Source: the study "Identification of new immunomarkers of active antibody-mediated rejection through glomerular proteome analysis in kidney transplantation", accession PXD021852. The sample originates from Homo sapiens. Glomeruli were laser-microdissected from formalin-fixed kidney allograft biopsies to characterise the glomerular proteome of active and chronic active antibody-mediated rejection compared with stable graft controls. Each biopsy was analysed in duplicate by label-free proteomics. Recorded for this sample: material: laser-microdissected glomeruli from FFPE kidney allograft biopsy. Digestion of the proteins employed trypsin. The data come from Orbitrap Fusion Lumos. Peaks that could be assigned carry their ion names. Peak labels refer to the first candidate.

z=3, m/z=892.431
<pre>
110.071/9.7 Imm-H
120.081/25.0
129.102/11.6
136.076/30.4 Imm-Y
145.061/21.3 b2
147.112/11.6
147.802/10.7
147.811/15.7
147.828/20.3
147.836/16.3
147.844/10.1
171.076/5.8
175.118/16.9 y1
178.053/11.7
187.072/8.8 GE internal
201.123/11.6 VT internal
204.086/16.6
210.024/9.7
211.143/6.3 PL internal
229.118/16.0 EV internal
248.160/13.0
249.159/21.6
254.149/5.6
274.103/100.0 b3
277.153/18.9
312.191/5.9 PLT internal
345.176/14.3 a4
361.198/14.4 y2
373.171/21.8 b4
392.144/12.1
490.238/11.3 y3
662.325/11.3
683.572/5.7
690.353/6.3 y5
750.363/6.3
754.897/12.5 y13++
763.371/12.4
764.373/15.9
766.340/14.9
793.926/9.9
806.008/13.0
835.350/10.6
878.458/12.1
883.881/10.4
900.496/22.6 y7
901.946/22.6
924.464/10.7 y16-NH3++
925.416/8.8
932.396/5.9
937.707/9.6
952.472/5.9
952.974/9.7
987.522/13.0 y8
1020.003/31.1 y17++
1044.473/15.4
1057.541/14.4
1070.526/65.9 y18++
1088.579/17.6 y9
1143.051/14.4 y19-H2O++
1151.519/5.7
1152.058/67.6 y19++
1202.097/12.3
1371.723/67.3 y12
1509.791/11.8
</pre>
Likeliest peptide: SGEVYTC[Propionamide]QVEHPSVTSPLTVEWR, medium, 70%; alternatively other, very low, 30%
Measured neutral mass: 2674.271 Da